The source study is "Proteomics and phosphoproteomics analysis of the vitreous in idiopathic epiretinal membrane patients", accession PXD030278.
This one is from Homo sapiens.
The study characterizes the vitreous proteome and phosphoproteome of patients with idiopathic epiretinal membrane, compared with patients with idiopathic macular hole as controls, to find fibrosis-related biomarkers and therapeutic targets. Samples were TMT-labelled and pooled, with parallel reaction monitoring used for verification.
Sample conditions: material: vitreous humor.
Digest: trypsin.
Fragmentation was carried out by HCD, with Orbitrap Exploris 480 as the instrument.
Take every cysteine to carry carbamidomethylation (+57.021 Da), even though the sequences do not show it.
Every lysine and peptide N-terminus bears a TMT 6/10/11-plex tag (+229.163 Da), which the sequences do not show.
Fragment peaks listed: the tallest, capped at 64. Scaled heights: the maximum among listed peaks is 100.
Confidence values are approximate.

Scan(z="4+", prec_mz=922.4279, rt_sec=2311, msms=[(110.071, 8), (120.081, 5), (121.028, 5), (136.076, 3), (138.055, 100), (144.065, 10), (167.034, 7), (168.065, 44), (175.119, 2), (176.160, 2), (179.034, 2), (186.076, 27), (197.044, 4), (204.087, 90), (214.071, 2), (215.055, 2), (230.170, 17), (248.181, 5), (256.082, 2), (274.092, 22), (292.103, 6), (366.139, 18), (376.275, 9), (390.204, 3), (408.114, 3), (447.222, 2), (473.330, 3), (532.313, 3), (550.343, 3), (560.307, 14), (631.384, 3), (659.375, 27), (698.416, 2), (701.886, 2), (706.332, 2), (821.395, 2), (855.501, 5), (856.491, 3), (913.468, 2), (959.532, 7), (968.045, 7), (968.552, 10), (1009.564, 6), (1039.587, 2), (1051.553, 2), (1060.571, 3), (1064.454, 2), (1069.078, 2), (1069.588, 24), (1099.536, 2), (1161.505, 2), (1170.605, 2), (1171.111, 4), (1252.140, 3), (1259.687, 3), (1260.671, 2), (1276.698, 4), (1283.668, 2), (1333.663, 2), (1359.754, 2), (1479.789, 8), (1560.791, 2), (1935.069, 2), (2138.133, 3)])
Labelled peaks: imm(Y) at 136.076, oxonium HexNAc fragment at 138.055, oxonium HexNAc fragment at 144.065, oxonium HexNAc-2H2O at 168.065, oxonium HexNAc-H2O at 186.076, oxonium HexNAc at 204.087, intact tag at 230.170, oxonium NeuAc-H2O at 274.092, oxonium NeuAc at 292.103, oxonium HexHexNAc at 366.139, y1 at 376.275, b1 at 390.204, b2 at 447.222, a3 at 532.313, b3 at 560.307, a4 at 631.384, b4 at 659.375, b6 at 855.501, Y0^2+ at 968.045, Y0^2+ 13C at 968.552, Y1^2+ at 1069.588, Y2^2+ at 1171.111, Y3^2+ at 1252.140, y9-NH3 at 1259.687, y9 at 1276.698, Y0 at 1935.069, Y1 at 2138.133
Possible peptides: {"CGLVPVLAENYN[Glycan:HexNAc4Hex4NeuAc1]K": "90%"}
Mods: an N-glycan of composition HexNAc4Hex4NeuAc1 on N12
Calculated mass: 3685.6943 Da
Precursor error: -3.2 ppm
Share of listed intensity explained: 80%
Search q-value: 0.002